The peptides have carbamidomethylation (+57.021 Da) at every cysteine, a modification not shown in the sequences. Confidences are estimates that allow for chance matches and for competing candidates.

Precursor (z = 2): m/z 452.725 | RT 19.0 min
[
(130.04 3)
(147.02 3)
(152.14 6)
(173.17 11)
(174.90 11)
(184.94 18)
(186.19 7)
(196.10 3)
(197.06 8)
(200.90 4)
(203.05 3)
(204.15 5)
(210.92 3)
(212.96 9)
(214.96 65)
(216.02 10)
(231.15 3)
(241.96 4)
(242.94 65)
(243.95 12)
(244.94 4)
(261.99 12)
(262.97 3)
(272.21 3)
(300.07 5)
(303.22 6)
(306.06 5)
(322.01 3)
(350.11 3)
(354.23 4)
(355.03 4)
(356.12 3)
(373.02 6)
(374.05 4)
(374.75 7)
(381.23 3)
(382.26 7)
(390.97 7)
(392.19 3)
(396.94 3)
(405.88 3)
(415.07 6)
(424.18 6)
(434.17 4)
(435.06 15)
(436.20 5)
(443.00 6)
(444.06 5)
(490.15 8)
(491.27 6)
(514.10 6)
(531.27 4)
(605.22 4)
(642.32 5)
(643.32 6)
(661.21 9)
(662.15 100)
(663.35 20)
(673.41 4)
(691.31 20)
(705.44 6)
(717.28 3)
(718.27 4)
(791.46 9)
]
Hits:
1. LEGDVESR, high, 99%
Modified residues: none
Chemical formula: C36H61N11O16
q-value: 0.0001
Taxon: Escherichia coli
Precursor neutral mass: 903.435 Da
Order not shown by the fragments: none
Fragment ions:
  174.90 y1
  214.96 a2
  242.94 b2
  261.99 y2
  300.07 b3
  373.02 y3-H2O
  390.97 y3
  396.94 b4-H2O
  415.07 b4
  490.15 y4
  514.10 b5
  605.22 y5
  662.15 y6
  791.46 y7

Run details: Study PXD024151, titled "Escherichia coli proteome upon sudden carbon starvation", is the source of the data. organism=Escherichia coli. Recorded for this sample: material: cells. Peptides were generated by digestion with trypsin. The peptide ions were fragmented by CID; the mass spectrometer was LTQ Orbitrap Elite. Fragment tolerance: 0.5 m/z.